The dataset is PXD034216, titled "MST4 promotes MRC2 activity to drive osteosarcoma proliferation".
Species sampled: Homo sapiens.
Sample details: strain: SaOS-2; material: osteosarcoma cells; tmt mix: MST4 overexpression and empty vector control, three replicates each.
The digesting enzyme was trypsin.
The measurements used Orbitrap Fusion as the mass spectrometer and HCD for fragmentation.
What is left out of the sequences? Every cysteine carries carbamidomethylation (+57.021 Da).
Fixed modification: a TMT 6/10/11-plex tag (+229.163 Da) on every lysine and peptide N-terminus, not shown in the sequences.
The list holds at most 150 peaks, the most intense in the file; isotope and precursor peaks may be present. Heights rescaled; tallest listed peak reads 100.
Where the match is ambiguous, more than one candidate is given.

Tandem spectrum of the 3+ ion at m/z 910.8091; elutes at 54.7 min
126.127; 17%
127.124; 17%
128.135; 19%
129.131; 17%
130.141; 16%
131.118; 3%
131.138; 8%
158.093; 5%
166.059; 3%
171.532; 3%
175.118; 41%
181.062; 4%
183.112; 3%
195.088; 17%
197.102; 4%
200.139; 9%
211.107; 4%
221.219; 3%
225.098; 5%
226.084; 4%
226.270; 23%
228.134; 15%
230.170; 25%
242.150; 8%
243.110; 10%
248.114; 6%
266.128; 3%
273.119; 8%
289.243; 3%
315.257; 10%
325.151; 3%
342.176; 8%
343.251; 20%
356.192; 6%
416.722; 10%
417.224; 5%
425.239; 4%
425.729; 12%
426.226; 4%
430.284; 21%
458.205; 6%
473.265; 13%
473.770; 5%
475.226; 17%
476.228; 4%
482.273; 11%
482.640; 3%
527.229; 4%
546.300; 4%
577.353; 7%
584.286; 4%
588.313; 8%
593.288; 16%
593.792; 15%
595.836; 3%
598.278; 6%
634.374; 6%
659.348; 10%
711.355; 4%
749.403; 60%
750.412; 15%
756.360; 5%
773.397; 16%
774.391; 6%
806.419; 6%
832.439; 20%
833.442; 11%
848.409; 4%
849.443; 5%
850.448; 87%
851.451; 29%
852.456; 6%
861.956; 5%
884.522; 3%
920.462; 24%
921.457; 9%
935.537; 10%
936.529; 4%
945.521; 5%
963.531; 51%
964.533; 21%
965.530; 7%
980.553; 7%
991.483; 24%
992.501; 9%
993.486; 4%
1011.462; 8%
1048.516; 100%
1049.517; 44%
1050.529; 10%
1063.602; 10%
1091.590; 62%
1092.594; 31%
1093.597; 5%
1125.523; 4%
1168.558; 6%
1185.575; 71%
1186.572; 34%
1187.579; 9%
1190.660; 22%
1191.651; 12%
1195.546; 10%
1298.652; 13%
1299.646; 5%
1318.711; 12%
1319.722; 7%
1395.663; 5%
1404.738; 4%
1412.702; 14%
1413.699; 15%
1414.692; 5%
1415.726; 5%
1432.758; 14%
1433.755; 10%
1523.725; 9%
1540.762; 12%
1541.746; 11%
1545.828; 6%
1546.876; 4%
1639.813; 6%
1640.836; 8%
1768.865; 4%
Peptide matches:
#1 LSFGDTLQVQNIHGAFNALGGADR, secure, 99%
Modified residues: only the fixed ones
Formula: C117[13C]4H189N34[15N]O37
Calculated mass: 2729.4088 Da
Neutral mass: 2729.405 Da
Stretches of unproven order: G20-D23
Assignments:
  175.118 y1
  475.226 y5
  588.313 y6
  659.348 y7
  773.397 y8
  920.462 y9
  991.483 y10
  1048.516 y11
  1185.575 y12
  593.288 y12^2
  1298.652 y13
  1412.702 y14
  1540.762 y15
  1639.813 y16
  343.251 b1
  430.284 b2
  577.353 b3
  634.374 b4
  749.403 b5
  850.448 b6
  963.531 b7
  1091.590 b8
  1190.660 b9
  1318.711 b10
  1432.758 b11
  1545.828 b12
  158.093 y1-NH3
  273.119 y2-NH3
  458.205 y5-NH3
  756.360 y8-NH3
  1168.558 y12-NH3
  584.286 y12-H2O^2
  1395.663 y14-NH3
  1523.725 y15-NH3
  832.439 b6-H2O
  945.521 b7-H2O
  1415.726 b11-NH3
  861.956 b14-NH3^2
  315.257 a1
  935.537 a7
  1063.602 a8
  195.088 internal-HG
  200.139 internal-QV-CO
  228.134 internal-QV
  242.150 internal-LQ
  243.110 internal-QN
  342.176 internal-VQN
  356.192 internal-QVQ
  230.170 whole tag
  126.127 reporter
  127.124 reporter
  128.135 reporter
  129.131 reporter
  130.141 reporter
  131.138 reporter
  476.228 y5+i
  593.792 y12^2+i
  750.412 b5+i
  833.442 b6-H2O+i
  851.451 b6+i
  852.456 b6+2i
  921.457 y9+i
  964.533 b7+i
  965.530 b7+2i
  1049.517 y11+i
  1050.529 y11+2i
  1092.594 b8+i
  1093.597 b8+2i
  1186.572 y12+i
  1187.579 y12+2i
  1299.646 y13+i
  1319.722 b10+i
  1413.699 y14+i
  1414.692 y14+2i
  1433.755 b11+i